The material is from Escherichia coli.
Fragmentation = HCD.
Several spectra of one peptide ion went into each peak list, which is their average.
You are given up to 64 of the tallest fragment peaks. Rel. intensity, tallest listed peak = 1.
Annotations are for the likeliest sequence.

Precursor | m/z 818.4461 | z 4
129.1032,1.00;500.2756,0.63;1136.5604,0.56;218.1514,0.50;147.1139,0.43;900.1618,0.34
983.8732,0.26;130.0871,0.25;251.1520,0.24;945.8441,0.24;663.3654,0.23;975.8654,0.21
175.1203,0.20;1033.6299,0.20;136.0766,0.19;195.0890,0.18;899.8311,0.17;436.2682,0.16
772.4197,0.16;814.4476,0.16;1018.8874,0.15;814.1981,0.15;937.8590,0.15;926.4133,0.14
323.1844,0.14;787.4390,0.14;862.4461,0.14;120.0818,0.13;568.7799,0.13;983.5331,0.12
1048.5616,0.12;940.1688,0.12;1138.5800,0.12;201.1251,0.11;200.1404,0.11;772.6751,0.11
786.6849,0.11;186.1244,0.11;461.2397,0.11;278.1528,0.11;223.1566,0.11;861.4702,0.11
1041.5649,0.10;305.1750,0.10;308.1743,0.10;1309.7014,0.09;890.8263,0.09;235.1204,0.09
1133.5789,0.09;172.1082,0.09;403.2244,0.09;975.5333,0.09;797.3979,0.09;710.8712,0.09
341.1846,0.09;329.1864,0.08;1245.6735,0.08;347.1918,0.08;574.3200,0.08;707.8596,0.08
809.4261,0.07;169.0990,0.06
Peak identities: 129.1032 -> y1-H2O | 130.0871 -> y1-NH3 | 147.1139 -> y1 | 169.0990 -> b2-NH3 | 186.1244 -> b2 | 200.1404 -> y2-H2O | 201.1251 -> y2-NH3 | 218.1514 -> y2 | 305.1750 -> b3-H2O | 308.1743 -> int GHL | 323.1844 -> b3 | 329.1864 -> y3-H2O | 347.1918 -> y3 | 436.2682 -> b4 | 461.2397 -> y4 | 574.3200 -> y5 | 663.3654 -> y13++ | 814.1981 -> parent-NH3++++ | 814.4476 -> parent-NH3++++ isotope | 899.8311 -> b25+++ | 900.1618 -> b25+++ isotope | 945.8441 -> y26+++ | 975.5333 -> b27+++ | 975.8654 -> b27+++ isotope | 983.5331 -> y27+++ | 983.8732 -> y27+++ isotope
Call: KGHLTLQMTTLRELPPEERPAAGAVINEAK
Conf.: probable, 90%
Share of listed intensity explained: 50%
Protein: Phenylalanine--tRNA ligase alpha subunit (pheS, P08312)
Taxon: Escherichia coli